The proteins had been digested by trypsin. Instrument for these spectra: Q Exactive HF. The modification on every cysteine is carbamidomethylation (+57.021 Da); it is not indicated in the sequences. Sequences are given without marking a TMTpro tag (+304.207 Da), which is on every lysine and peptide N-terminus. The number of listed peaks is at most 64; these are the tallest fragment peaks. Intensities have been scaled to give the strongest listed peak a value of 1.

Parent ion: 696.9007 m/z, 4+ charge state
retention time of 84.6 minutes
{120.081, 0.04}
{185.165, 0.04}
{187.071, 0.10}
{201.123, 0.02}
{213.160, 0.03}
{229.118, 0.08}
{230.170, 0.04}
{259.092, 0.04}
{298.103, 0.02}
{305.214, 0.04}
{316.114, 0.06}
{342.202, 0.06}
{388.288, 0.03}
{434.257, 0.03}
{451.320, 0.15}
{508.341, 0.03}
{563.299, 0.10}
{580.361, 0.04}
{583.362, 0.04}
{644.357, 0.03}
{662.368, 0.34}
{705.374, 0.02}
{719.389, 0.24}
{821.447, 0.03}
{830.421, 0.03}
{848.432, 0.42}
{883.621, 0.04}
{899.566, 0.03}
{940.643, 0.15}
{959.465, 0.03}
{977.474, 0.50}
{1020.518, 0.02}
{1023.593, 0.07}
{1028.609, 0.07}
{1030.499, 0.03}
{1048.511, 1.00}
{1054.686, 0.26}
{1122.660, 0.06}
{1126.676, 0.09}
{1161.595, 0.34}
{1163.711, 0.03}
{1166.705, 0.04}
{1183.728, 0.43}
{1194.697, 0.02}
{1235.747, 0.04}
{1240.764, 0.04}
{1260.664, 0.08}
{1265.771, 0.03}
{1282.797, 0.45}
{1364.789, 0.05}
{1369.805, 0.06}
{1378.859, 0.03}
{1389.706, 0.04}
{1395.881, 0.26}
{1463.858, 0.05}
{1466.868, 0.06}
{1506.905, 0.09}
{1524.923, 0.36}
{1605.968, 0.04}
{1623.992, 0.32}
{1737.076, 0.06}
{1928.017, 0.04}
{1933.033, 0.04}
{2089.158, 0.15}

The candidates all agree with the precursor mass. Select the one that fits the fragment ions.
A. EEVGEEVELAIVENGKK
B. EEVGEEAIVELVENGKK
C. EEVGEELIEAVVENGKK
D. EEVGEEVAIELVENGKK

B
For the b and y ions, the match counts are 14 for A, 20 for B, 12 for C and 16 for D.

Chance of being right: 0.99
Identified fragments: 185.165 = int. IV-CO, 187.071 = int. GE, 201.123 = int. EV-CO, 213.160 = int. IV, 229.118 = int. EV, 259.092 = int. EE, 298.103 = int. GEE-H2O, 305.214 = cleaved tag, 316.114 = int. GEE, 342.202 = int. IVE, 434.257 = b1, 451.320 = y1, 563.299 = b2, 583.362 = y5-H2O 2+, 644.357 = b3-H2O, 662.368 = b3, 719.389 = b4, 830.421 = b5-H2O, 848.432 = b5, 883.621 = y2, 940.643 = y3, 959.465 = b6-H2O, 977.474 = b6, 1020.518 = a7, 1030.499 = b7-H2O, 1048.511 = b7, 1054.686 = y4, 1161.595 = b8, 1166.705 = y5-NH3, 1183.728 = y5, 1260.664 = b9, 1265.771 = y6-NH3, 1282.797 = y6, 1378.859 = y7-NH3, 1389.706 = b10, 1395.881 = y7, 1506.905 = y8-H2O, 1524.923 = y8, 1605.968 = y9-H2O, 1623.992 = y9, 1737.076 = y10